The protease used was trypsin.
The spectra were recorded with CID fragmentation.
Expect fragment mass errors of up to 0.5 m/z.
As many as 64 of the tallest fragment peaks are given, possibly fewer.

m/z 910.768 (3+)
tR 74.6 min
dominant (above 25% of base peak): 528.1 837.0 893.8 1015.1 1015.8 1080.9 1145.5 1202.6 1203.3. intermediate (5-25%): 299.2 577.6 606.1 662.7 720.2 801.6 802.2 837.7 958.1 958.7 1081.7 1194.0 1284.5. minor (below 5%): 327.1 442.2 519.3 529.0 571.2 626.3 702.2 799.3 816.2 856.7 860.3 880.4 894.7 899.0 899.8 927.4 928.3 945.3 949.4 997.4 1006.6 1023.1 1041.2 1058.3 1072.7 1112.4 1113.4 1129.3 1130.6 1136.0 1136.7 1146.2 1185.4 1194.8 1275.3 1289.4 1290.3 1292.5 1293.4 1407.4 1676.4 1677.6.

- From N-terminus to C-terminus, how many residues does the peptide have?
  23 residues long.

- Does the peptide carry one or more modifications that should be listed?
  No.

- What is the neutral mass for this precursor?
  Applying (m/z − 1.00728) × 3 yields 2729.282 Da.

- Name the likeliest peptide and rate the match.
  YYDEMNELAYDLGVPNRVVQADR, high, 99%

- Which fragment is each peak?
  m/z 528.1: y9 2+
m/z 577.6: y10 2+
m/z 606.1: y11 2+
m/z 662.7: y12 2+
m/z 720.2: y13 2+
m/z 801.6: y14 2+
m/z 837.0: y15 2+
m/z 893.8: y16 2+
m/z 958.1: y17 2+
m/z 1015.1: y18 2+
m/z 1080.9: y19 2+
m/z 1145.5: y20 2+
m/z 1202.6: y21 2+
m/z 1284.5: y22 2+
m/z 856.7: y22 3+
m/z 327.1: b2
m/z 442.2: b3
m/z 571.2: b4
m/z 702.2: b5
m/z 945.3: b7
m/z 1058.3: b8
m/z 1129.3: b9
m/z 1292.5: b10
m/z 928.3: b7-NH3
m/z 299.2: a2
m/z 1194.0: y21-H2O 2+ or y21-NH3 2+
m/z 1293.4: b10 iso1

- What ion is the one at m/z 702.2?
  m/z 702.2 is assigned as b5, that is, the first 5 residues (YYDEM), charge 1+.

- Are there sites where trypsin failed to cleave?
  missed=1; after R17.